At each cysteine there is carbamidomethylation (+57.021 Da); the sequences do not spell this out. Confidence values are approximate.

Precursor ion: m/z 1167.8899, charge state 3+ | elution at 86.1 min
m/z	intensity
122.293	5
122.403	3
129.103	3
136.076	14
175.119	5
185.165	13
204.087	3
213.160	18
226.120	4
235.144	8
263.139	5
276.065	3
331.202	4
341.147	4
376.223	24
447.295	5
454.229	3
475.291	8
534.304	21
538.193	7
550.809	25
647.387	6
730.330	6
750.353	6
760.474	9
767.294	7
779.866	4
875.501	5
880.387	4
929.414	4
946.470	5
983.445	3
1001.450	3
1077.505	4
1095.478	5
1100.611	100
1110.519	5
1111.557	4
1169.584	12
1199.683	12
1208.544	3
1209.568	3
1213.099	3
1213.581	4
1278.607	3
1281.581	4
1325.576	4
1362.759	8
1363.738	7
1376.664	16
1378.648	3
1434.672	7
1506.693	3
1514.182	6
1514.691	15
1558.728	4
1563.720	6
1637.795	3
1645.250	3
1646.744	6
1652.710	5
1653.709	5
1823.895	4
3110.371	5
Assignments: 175.119 y1+, 534.304 y4+, 647.387 y5+, 760.474 y6+, 875.501 y7+, 1100.611 y9+, 550.809 y9++, 1199.683 y10+, 1362.759 y11+, 1823.895 y16+, 1213.099 y21++, 1278.607 y22++, 1376.664 y24++, 1514.182 y26++, 1645.250 y28++, 213.160 b2+, 376.223 b3+, 475.291 b4+, 750.353 b6+, 946.470 b8+, 1077.505 b9+, 1563.720 b13+, 185.165 a2+, 447.295 a4+, 226.120 int. PQ, 235.144 int. VY-CO, 263.139 int. VY, 276.065 int. CD, 341.147 int. PQD, 454.229 int. PQDL, 538.193 int. YVCD, 136.076 Y immonium, 1514.691 y26++ isotope
Candidate: LVYVCDPVMGDKWN(deam)GEGSMYVPQDLLPVYR
Assignment confidence: 45%
Could also be: anything else (confidence 55%)
Precursor neutral mass: 3500.648 Da

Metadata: Source species: Mus musculus. Recorded for this sample: material: primary myoblasts; genotype: floxed control (Tnf flox); time: 2 days differentiation; extract: cytoplasmic protein fraction. The protease here was trypsin. For these measurements the instrument was Orbitrap Exploris 480 and fragmentation was done by HCD.